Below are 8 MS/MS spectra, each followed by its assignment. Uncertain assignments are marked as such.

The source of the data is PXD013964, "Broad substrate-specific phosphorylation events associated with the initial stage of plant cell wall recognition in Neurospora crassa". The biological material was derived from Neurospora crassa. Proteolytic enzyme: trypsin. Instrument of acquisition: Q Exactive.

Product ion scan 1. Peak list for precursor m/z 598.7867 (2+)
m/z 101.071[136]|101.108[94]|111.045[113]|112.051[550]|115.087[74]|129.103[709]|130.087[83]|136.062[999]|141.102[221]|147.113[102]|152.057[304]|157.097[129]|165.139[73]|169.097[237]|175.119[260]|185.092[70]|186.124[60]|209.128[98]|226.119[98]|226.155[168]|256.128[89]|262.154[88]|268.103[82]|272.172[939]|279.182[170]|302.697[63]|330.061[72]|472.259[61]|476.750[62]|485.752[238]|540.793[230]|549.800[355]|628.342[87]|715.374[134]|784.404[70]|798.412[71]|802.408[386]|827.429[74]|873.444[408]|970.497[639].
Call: KPASSSTVS[Phospho]PR
Reliability: leaning, 80%
Competing matches: KPASSS[Phospho]TVSPR [doubtful, 10%]; KPASSST[Phospho]VSPR [doubtful, 5%]
Too few site-determining ions to place the modification firmly.
Species: Neurospora crassa
What each peak is under the best match:
m/z 101.071[136] <unknown>|101.108[94] <a1>|111.045[113] <unknown>|112.051[550] <unknown>|115.087[74] <unknown>|129.103[709] <unknown>|130.087[83] <unknown>|136.062[999] <unknown>|141.102[221] <internal PA-28>|147.113[102] <unknown>|152.057[304] <unknown>|157.097[129] <unknown>|165.139[73] <unknown>|169.097[237] <internal PA>|175.119[260] <y1>|185.092[70] <unknown>|186.124[60] <unknown>|209.128[98] <b2-17>|226.119[98] <unknown>|226.155[168] <b2>|256.128[89] <internal PAS>|262.154[88] <unknown>|268.103[82] <unknown>|272.172[939] <y2>|279.182[170] <b3-18>|302.697[63] <unknown>|330.061[72] <unknown>|472.259[61] <unknown>|476.750[62] <unknown>|485.752[238] <y10-98^2>|540.793[230] <unknown>|549.800[355] <precursor-98^2>|628.342[87] <y6-98>|715.374[134] <y7-98>|784.404[70] <unknown>|798.412[71] <unknown>|802.408[386] <y8-98>|827.429[74] <b9-98>|873.444[408] <y9-98>|970.497[639] <y10-98>.

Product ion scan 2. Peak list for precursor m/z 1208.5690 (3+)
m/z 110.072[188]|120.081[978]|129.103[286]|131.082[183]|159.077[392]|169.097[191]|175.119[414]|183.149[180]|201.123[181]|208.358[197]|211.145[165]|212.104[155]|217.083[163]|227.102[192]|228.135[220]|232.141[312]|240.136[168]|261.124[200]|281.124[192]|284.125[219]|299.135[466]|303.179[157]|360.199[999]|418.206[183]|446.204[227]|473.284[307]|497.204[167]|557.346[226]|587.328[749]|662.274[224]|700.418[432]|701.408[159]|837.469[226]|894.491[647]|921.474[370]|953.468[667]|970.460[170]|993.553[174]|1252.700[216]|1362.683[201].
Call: SATGFSELEASSLAVGLPEGLM[Oxidation]GNS[Phospho]EVGHLNIGAGR
Reliability: fairly confident, 90%
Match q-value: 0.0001; Species: Neurospora crassa
What each peak is:
m/z 110.072[188] <immonium H>|120.081[978] <immonium F>|129.103[286] <unknown>|131.082[183] <a2>|159.077[392] <b2>|169.097[191] <unknown>|175.119[414] <y1>|183.149[180] <internal LP-28>|201.123[181] <internal SL>|208.358[197] <unknown>|211.145[165] <internal LP>|212.104[155] <unknown>|217.083[163] <internal SE>|227.102[192] <internal PE>|228.135[220] <internal LN>|232.141[312] <y2>|240.136[168] <unknown>|261.124[200] <unknown>|281.124[192] <unknown>|284.125[219] <internal PEG>|299.135[466] <b4-18>|303.179[157] <y3>|360.199[999] <y4>|418.206[183] <unknown>|446.204[227] <b5-18>|473.284[307] <y5>|497.204[167] <unknown>|557.346[226] <unknown>|587.328[749] <y6>|662.274[224] <b7-18>|700.418[432] <y7>|701.408[159] <unknown>|837.469[226] <y8>|894.491[647] <y9>|921.474[370] <unknown>|953.468[667] <y19-98^2>|970.460[170] <unknown>|993.553[174] <y10>|1252.700[216] <unknown>|1362.683[201] <y14-98>.

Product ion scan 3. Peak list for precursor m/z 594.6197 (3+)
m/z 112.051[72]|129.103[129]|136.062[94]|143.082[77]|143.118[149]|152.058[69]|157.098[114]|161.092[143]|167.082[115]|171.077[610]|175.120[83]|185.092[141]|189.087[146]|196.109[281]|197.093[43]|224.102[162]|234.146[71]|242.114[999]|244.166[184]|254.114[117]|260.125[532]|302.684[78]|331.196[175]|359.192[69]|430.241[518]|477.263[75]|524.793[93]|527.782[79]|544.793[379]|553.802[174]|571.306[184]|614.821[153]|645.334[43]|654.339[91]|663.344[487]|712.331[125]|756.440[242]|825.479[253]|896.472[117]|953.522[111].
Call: TSAVPSSTGAS[Phospho]PTKPSAR
Reliability: confident, 98%
Species: Neurospora crassa
What each peak is:
m/z 112.051[72] <unknown>|129.103[129] <unknown>|136.062[94] <unknown>|143.082[77] <unknown>|143.118[149] <unknown>|152.058[69] <unknown>|157.098[114] <internal PS-28>|161.092[143] <a2>|167.082[115] <internal PS-18>|171.077[610] <b2-18>|175.120[83] <y1>|185.092[141] <internal PS>|189.087[146] <b2>|196.109[281] <unknown>|197.093[43] <unknown>|224.102[162] <unknown>|234.146[71] <unknown>|242.114[999] <b3-18>|244.166[184] <unknown>|254.114[117] <unknown>|260.125[532] <b3>|302.684[78] <unknown>|331.196[175] <a4>|359.192[69] <b4>|430.241[518] <y4>|477.263[75] <y10-98^2>|524.793[93] <unknown>|527.782[79] <y11-98^2>|544.793[379] <unknown>|553.802[174] <unknown>|571.306[184] <y12-98^2>|614.821[153] <y13-98^2>|645.334[43] <unknown>|654.339[91] <unknown>|663.344[487] <y14-98^2>|712.331[125] <y14^2>|756.440[242] <y7>|825.479[253] <unknown>|896.472[117] <unknown>|953.522[111] <y10-98>.

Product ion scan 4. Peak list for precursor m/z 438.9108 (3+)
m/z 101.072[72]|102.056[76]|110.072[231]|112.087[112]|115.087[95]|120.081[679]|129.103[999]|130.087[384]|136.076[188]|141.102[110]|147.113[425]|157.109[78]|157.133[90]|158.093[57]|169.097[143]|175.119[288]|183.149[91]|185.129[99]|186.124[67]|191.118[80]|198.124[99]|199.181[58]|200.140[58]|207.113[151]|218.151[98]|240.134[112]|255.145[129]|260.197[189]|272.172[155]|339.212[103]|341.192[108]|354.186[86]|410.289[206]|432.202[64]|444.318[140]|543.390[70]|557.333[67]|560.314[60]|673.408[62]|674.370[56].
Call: KQY[Phospho]GSKVAIIK
Reliability: tentative, 45%
Competing matches: KQYGS[Phospho]KVAIIK [tentative, 40%]
Too few site-determining ions to place the modification firmly.
Species: Neurospora crassa
What each peak is under the best match:
m/z 101.072[72] <immonium Q>|102.056[76] <unknown>|110.072[231] <unknown>|112.087[112] <unknown>|115.087[95] <unknown>|120.081[679] <b2-18^2>|129.103[999] <y1-18>|130.087[384] <y1-17>|136.076[188] <immonium Y>|141.102[110] <unknown>|147.113[425] <y1>|157.109[78] <unknown>|157.133[90] <unknown>|158.093[57] <unknown>|169.097[143] <unknown>|175.119[288] <unknown>|183.149[91] <unknown>|185.129[99] <unknown>|186.124[67] <unknown>|191.118[80] <unknown>|198.124[99] <unknown>|199.181[58] <unknown>|200.140[58] <unknown>|207.113[151] <unknown>|218.151[98] <unknown>|240.134[112] <b2-17>|255.145[129] <unknown>|260.197[189] <y2>|272.172[155] <unknown>|339.212[103] <unknown>|341.192[108] <unknown>|354.186[86] <unknown>|410.289[206] <unknown>|432.202[64] <unknown>|444.318[140] <y4>|543.390[70] <y5>|557.333[67] <unknown>|560.314[60] <unknown>|673.408[62] <unknown>|674.370[56] <unknown>.

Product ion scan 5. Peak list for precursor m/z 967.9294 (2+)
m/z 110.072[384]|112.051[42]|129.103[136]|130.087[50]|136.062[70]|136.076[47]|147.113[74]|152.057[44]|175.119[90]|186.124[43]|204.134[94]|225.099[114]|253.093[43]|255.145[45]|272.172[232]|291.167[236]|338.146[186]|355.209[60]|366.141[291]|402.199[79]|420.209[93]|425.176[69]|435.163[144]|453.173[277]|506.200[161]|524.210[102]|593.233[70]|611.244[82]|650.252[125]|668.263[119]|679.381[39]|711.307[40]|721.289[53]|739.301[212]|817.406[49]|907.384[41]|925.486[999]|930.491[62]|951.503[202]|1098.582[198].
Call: [Acetyl]-ADHSASGAPALS[Phospho]TNIESGK
Reliability: leaning, 65%
Competing matches: [Acetyl]-ADHSASGAPALST[Phospho]NIESGK [doubtful, 30%]
Too few site-determining ions to place the modification firmly.
Species: Neurospora crassa
What each peak is under the best match:
m/z 110.072[384] <immonium H>|112.051[42] <unknown>|129.103[136] <y1-18>|130.087[50] <y1-17>|136.062[70] <unknown>|136.076[47] <unknown>|147.113[74] <y1>|152.057[44] <unknown>|175.119[90] <unknown>|186.124[43] <y2-18>|204.134[94] <y2>|225.099[114] <internal HS>|253.093[43] <internal DH>|255.145[45] <unknown>|272.172[232] <unknown>|291.167[236] <y3>|338.146[186] <a3>|355.209[60] <unknown>|366.141[291] <b3>|402.199[79] <y4-18>|420.209[93] <y4>|425.176[69] <a4>|435.163[144] <b4-18>|453.173[277] <b4>|506.200[161] <b5-18>|524.210[102] <b5>|593.233[70] <b6-18>|611.244[82] <b6>|650.252[125] <b7-18>|668.263[119] <b7>|679.381[39] <unknown>|711.307[40] <a8>|721.289[53] <b8-18>|739.301[212] <b8>|817.406[49] <y8-98>|907.384[41] <b10>|925.486[999] <unknown>|930.491[62] <y9-98>|951.503[202] <unknown>|1098.582[198] <y11-98>.

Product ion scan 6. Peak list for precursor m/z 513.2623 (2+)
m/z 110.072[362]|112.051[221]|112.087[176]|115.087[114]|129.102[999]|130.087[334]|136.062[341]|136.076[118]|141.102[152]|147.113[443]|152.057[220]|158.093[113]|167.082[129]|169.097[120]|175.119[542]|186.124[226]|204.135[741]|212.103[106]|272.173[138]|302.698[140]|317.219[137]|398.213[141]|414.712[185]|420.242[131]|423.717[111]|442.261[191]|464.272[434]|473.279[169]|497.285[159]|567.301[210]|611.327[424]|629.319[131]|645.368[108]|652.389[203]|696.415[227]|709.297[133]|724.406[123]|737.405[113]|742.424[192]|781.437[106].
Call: RATS[Phospho]VNLGK
Reliability: leaning, 65%
Competing matches: RAT[Phospho]SVNLGK [doubtful, 35%]
Too few site-determining ions to place the modification firmly.
Species: Neurospora crassa
What each peak is under the best match:
m/z 110.072[362] <unknown>|112.051[221] <unknown>|112.087[176] <immonium R-17>|115.087[114] <unknown>|129.102[999] <y1-18>|130.087[334] <y1-17>|136.062[341] <unknown>|136.076[118] <unknown>|141.102[152] <unknown>|147.113[443] <y1>|152.057[220] <unknown>|158.093[113] <unknown>|167.082[129] <unknown>|169.097[120] <unknown>|175.119[542] <unknown>|186.124[226] <y2-18>|204.135[741] <y2>|212.103[106] <unknown>|272.173[138] <unknown>|302.698[140] <unknown>|317.219[137] <y3>|398.213[141] <b4-98>|414.712[185] <unknown>|420.242[131] <unknown>|423.717[111] <unknown>|442.261[191] <unknown>|464.272[434] <precursor-98^2>|473.279[169] <unknown>|497.285[159] <b5-98>|567.301[210] <unknown>|611.327[424] <b6-98>|629.319[131] <unknown>|645.368[108] <unknown>|652.389[203] <unknown>|696.415[227] <unknown>|709.297[133] <b6>|724.406[123] <b7-98>|737.405[113] <unknown>|742.424[192] <unknown>|781.437[106] <b8-98>.

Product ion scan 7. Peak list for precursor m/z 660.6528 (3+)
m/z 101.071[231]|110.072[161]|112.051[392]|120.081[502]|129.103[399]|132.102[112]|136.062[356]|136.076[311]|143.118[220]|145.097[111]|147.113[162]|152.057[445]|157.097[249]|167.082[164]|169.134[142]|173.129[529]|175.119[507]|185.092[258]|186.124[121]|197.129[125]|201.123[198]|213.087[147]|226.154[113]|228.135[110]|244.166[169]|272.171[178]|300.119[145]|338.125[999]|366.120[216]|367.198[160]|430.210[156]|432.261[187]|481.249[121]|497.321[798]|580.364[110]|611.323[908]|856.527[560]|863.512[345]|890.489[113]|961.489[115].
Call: SPDSEYVGALPSVT[Phospho]PPKR
Reliability: leaning, 80%
Competing matches: SPDSEYVGALPS[Phospho]VTPPKR [doubtful, 10%]
Too few site-determining ions to place the modification firmly.
Species: Neurospora crassa
What each peak is under the best match:
m/z 101.071[231] <unknown>|110.072[161] <unknown>|112.051[392] <unknown>|120.081[502] <unknown>|129.103[399] <unknown>|132.102[112] <unknown>|136.062[356] <unknown>|136.076[311] <immonium Y>|143.118[220] <unknown>|145.097[111] <unknown>|147.113[162] <unknown>|152.057[445] <unknown>|157.097[249] <a2>|167.082[164] <b2-18>|169.134[142] <unknown>|173.129[529] <unknown>|175.119[507] <y1>|185.092[258] <b2>|186.124[121] <unknown>|197.129[125] <unknown>|201.123[198] <unknown>|213.087[147] <unknown>|226.154[113] <unknown>|228.135[110] <internal VGA>|244.166[169] <unknown>|272.171[178] <unknown>|300.119[145] <b3>|338.125[999] <unknown>|366.120[216] <unknown>|367.198[160] <unknown>|430.210[156] <unknown>|432.261[187] <y8-98^2>|481.249[121] <y8^2>|497.321[798] <y4>|580.364[110] <y5-98>|611.323[908] <unknown>|856.527[560] <unknown>|863.512[345] <y8-98>|890.489[113] <unknown>|961.489[115] <y8>.

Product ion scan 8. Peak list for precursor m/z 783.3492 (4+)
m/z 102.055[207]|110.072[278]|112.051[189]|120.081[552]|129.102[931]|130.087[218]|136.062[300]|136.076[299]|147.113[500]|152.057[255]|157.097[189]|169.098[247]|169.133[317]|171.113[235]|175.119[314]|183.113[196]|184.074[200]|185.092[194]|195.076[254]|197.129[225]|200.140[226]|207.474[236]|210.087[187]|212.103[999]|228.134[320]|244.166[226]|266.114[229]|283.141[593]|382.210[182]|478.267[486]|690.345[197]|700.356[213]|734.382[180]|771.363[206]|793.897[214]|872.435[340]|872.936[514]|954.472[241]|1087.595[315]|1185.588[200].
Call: DREDGVVSKS[Phospho]VVDEEEAVGMEEQTVGEK
Reliability: doubtful, 30%
Competing matches: DREDGVVS[Phospho]KSVVDEEEAVGMEEQTVGEK [doubtful, 20%]; DREDGVVSKSVVDEEEAVGMEEQT[Phospho]VGEK [doubtful, 10%]
Too few site-determining ions to place the modification firmly.
What each peak is under the best match:
m/z 102.055[207] <immonium E>|110.072[278] <unknown>|112.051[189] <unknown>|120.081[552] <unknown>|129.102[931] <y1-18>|130.087[218] <y1-17>|136.062[300] <unknown>|136.076[299] <unknown>|147.113[500] <y1>|152.057[255] <unknown>|157.097[189] <unknown>|169.098[247] <unknown>|169.133[317] <unknown>|171.113[235] <unknown>|175.119[314] <unknown>|183.113[196] <unknown>|184.074[200] <unknown>|185.092[194] <unknown>|195.076[254] <unknown>|197.129[225] <unknown>|200.140[226] <unknown>|207.474[236] <unknown>|210.087[187] <unknown>|212.103[999] <unknown>|228.134[320] <unknown>|244.166[226] <unknown>|266.114[229] <unknown>|283.141[593] <unknown>|382.210[182] <unknown>|478.267[486] <unknown>|690.345[197] <unknown>|700.356[213] <unknown>|734.382[180] <unknown>|771.363[206] <b7>|793.897[214] <unknown>|872.435[340] <unknown>|872.936[514] <unknown>|954.472[241] <unknown>|1087.595[315] <unknown>|1185.588[200] <unknown>.